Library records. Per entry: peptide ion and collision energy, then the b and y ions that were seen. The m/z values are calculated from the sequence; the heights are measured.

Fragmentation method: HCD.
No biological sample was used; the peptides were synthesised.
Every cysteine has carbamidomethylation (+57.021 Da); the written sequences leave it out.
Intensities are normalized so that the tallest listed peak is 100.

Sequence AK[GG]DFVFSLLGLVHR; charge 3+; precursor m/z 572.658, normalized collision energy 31
175.119:6% [y1] 206.127:1% [y3 2+] 262.669:3% [y4 2+] 291.180:7% [y5 2+] 312.178:6% [y2]
314.182:3% [b2] 347.722:13% [y6 2+] 404.264:3% [y7 2+] 411.246:17% [y3] 411.711:2% [b6 2+]
429.209:2% [b3] 447.780:3% [y8 2+] 455.227:6% [b7 2+] 511.769:1% [b8 2+] 521.314:5% [y9 2+]
524.330:12% [y4] 570.848:1% [y10 2+] 576.278:4% [b4] 581.352:100% [y5] 644.382:2% [y11 2+]
675.346:18% [b5] 694.436:45% [y6] 701.896:7% [y12 2+] 807.520:9% [y7] 822.414:9% [b6]
894.552:12% [y8] 909.446:20% [b7] 1022.531:17% [b8] 1041.620:6% [y9] 1140.689:1% [y10]
1192.636:2% [b10]

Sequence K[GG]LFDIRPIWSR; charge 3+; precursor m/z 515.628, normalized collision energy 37
175.119:7% [y1] 262.151:2% [y2] 329.687:1% [y5 2+] 356.229:3% [b2] 407.738:2% [y6 2+]
448.230:2% [y3] 464.280:100% [y7 2+] 521.793:8% [y8 2+] 561.314:3% [y4] 595.327:39% [y9 2+]
618.325:1% [b4] 651.870:34% [y10 2+] 658.367:20% [y5]

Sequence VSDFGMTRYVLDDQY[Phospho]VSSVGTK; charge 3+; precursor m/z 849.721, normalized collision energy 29
147.113:22% [y1] 187.108:48% [b2] 246.145:6% [y5 2+] 248.160:14% [y2] 302.135:56% [b3]
305.182:69% [y3] 404.250:23% [y4] 447.711:10% [b8 2+] 491.282:35% [y5] 524.739:12% [y9 2+]
578.314:62% [y6] 677.383:65% [y7] 696.308:7% [y12 2+] 894.414:18% [b8] 920.412:49% [y8]
955.948:23% [y16 2+] 1021.469:18% [y17 2+] 1048.471:15% [y9] 1049.979:100% [y18 2+] 1057.477:32% [b9]
1123.514:53% [y19 2+] 1156.546:32% [b10] 1163.498:33% [y10] 1181.027:59% [y20 2+] 1224.543:62% [y21 2+]
1269.630:18% [b11] 1278.525:30% [y11] 1384.657:13% [b12] 1391.609:17% [y12]